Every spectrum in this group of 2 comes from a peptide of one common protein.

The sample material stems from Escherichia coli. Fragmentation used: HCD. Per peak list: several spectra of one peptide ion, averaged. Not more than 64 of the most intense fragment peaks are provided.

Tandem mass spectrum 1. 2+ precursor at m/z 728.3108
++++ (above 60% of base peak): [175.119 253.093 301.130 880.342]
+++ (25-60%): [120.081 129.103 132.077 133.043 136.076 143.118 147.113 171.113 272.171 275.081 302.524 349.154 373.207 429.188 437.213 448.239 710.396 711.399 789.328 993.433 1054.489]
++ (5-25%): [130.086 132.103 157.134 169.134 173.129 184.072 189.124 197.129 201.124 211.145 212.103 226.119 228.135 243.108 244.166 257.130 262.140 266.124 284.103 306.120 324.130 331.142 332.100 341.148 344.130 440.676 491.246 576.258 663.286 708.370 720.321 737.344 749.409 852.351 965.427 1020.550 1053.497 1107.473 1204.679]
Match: YHQFSGC(cam)INC(cam)GL (0.99)
Assignments: imm(F) 120.081, y1 132.103, imm(C(cam)) 133.043, imm(Y) 136.076, y2-H2O 171.113, y2 189.124, b2 301.130, y3-H2O 331.142, internal NC(cam)G 332.100, y3 349.154, b3 429.188, b7(2+) 440.676, b4 576.258, b5 663.286, b6 720.321, a7 852.351, b7 880.342, a8 965.427, b8 993.433, b9 1107.473

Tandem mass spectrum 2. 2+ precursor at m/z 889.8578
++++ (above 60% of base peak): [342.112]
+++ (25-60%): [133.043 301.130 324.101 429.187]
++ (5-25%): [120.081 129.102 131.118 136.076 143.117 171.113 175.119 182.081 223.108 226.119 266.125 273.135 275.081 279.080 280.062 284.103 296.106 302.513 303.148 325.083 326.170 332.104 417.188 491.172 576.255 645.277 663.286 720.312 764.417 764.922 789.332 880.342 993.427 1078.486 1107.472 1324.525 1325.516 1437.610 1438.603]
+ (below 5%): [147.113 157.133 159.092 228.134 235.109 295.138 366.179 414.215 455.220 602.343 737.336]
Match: YHQFSGC(cam)INC(cam)GLC(cam)Y (0.99)
Assignments: imm(F) 120.081, imm(C(cam)) 133.043, imm(Y) 136.076, internal GL-CO 143.117, internal GL 171.113, y1 182.081, internal IN 228.134, internal FS 235.109, internal HQ 266.125, a2 273.135, internal NC(cam) 275.081, b2 301.130, y2-H2O 324.101, internal NC(cam)G 332.104, y2 342.112, b3 429.187, internal C(cam)GLC(cam) 491.172, b4 576.255, b5-H2O 645.277, b5 663.286, b6 720.312, b7 880.342, b8 993.427, b9 1107.472, b11 1324.525, b11+i 1325.516, b12 1437.610, b12+i 1438.603

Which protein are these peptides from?
Fumarate reductase iron-sulfur subunit (frdB, P0AC47).

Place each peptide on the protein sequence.
YHQFSGCINCGL (143-154), YHQFSGCINCGLCY (143-156).

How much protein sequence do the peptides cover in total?
14 of 244 residues (6%).